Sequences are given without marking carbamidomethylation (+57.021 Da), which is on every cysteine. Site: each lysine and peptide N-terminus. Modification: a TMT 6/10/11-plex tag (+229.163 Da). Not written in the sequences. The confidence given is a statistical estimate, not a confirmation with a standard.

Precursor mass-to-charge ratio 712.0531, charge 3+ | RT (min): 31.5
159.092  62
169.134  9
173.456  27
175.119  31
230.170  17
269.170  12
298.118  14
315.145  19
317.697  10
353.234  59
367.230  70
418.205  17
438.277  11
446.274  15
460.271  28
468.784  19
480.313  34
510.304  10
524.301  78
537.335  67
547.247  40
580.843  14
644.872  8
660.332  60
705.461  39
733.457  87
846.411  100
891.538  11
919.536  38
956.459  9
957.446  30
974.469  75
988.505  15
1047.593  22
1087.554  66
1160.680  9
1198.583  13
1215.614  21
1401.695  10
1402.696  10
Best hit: HLGPVWQLQWIEQDR (99%)
Mods: only the fixed ones; Elemental formula: C96[13C]4H149N26[15N]O25; Calculated monoisotopic mass: 2133.1322 Da; Mass error: +2.4 ppm; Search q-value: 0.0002; Taxon: Homo sapiens; Observed mass: 2133.137 Da; Residues whose order the peaks leave open: Q13-D14
Ion assignments: immonium W = 159.092; y1 = 175.119; whole tag = 230.170; b3²⁺ = 269.170; internal WQ = 315.145; b4²⁺ = 317.697; b1 = 367.230; y3 = 418.205; b6²⁺ = 460.271; b2 = 480.313; b7²⁺ = 524.301; b3 = 537.335; y4 = 547.247; b8²⁺ = 580.843; b9²⁺ = 644.872; y5 = 660.332; a5 = 705.461; b5 = 733.457; y6 = 846.411; a6 = 891.538; b6 = 919.536; y7-H2O = 956.459; y7-NH3 = 957.446; y7 = 974.469; b7 = 1047.593; y8 = 1087.554; b8 = 1160.680; y9-NH3 = 1198.583; y9 = 1215.614; y10 = 1401.695; y10 13C = 1402.696

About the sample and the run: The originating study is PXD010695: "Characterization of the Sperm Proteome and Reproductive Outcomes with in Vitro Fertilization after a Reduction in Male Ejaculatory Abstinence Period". Derived from Homo sapiens. Conditions of this sample: material: sperm from semen; clinical group: normal. The digesting enzyme was trypsin. Tandem mass spectra were obtained on Orbitrap Fusion by means of HCD fragmentation.